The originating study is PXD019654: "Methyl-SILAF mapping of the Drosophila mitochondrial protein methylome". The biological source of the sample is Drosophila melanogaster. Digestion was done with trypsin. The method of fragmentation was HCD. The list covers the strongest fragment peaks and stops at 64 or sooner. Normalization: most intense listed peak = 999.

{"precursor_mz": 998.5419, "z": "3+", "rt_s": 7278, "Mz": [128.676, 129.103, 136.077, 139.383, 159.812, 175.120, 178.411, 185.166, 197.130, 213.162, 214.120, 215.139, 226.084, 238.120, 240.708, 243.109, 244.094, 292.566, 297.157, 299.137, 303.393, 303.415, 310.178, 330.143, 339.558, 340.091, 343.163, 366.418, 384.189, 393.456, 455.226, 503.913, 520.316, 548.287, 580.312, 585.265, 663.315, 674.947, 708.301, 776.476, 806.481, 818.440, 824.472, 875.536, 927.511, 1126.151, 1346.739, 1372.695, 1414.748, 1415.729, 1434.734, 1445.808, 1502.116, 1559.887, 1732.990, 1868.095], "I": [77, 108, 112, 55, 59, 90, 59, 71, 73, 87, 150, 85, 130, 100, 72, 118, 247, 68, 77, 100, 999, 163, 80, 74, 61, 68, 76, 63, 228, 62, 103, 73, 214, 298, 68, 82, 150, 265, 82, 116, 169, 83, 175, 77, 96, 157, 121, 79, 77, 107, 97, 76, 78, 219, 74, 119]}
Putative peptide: ENVNQSAPSAQPVLIVEVENVKQPIYK
Match probability: 0.90
PTMs: none
Formula: C133H217N35O43
Monoisotopic mass: 2992.5870 Da
Share of listed intensity explained: 32%
Bond coverage: 11 of 26
Protein match: Lon protease homolog, mitochondrial (Lon, Q7KUT2)
Protein's organism: Drosophila melanogaster
Stretches of unproven order: E1-N2, N4-Q5, S6-A7, P8-Q11, P12-I15, E17-N20, K22-Q23, P24-I25, Y26-K27
Assigned peaks: 129.103 -> y1-H2O; 136.077 -> imm Y; 226.084 -> b2-H2O; 244.094 -> b2; 297.157 -> int. AQP; 310.178 -> y2; 330.143 -> int. NQS; 343.163 -> b3; 384.189 -> int. QSAP; 520.316 -> y4; 580.312 -> int. PSAQPV; 585.265 -> b5; 776.476 -> y6; 875.536 -> y7; 1126.151 -> y20^2; 1346.739 -> y11; 1415.729 -> b26-NH3^2; 1445.808 -> y12; 1868.095 -> y16